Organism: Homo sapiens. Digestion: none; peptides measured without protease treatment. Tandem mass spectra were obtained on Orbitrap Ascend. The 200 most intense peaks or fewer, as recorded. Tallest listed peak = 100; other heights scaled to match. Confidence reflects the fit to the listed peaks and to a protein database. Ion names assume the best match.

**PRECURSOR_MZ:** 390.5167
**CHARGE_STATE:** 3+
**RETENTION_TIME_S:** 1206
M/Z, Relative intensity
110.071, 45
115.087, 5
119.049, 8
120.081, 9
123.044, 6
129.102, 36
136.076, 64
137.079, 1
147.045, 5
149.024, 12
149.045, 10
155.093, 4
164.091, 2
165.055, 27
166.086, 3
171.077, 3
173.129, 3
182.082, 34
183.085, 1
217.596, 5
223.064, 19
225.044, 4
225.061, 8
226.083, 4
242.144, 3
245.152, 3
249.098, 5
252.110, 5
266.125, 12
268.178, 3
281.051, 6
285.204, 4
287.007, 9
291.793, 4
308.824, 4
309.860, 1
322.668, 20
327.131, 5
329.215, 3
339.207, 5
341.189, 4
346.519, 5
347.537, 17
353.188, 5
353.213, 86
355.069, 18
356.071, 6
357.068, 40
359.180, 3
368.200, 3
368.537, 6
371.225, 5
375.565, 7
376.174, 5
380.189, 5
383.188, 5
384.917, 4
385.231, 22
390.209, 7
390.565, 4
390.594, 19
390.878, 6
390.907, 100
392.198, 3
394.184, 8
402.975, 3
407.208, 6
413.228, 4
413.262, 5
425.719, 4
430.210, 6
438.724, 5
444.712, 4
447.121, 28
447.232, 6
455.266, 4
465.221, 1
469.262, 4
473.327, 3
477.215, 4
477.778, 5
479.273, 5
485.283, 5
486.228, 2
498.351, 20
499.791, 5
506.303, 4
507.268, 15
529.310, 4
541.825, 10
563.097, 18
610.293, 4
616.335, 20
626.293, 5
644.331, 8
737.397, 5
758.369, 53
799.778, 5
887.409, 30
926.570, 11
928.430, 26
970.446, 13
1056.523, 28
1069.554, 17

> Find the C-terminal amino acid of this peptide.
Tyrosine, written Y.

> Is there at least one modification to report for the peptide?
No, none to report.

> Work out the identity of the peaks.
  110.071 immonium H
  136.076 immonium Y
  137.079 immonium Y iso1
  182.082 y1+
  183.085 y1+ iso1
  249.098 b2-NH3+
  266.125 b2+
  322.668 b5++
  376.174 b3-H2O+
  394.184 b3+
  479.273 a4+
  507.268 b4+
  616.335 a5+
  644.331 b5+
  758.369 b6+
  887.409 b7+
  970.446 b8-H2O+

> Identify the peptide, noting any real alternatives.
HQQLHNETY
Reliability: very strong, 99%

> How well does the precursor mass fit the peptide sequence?
The m/z calculates to 390.5160, so the error is +1.8 ppm.

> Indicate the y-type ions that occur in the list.
y1.

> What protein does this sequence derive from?
Zinc finger protein 770 (ZNF770, Q6IQ21), residues 99 to 107.

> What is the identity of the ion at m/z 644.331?
Assignment for m/z 644.331: b5+, i.e. the first 5 residues (HQQLH), charge 1+.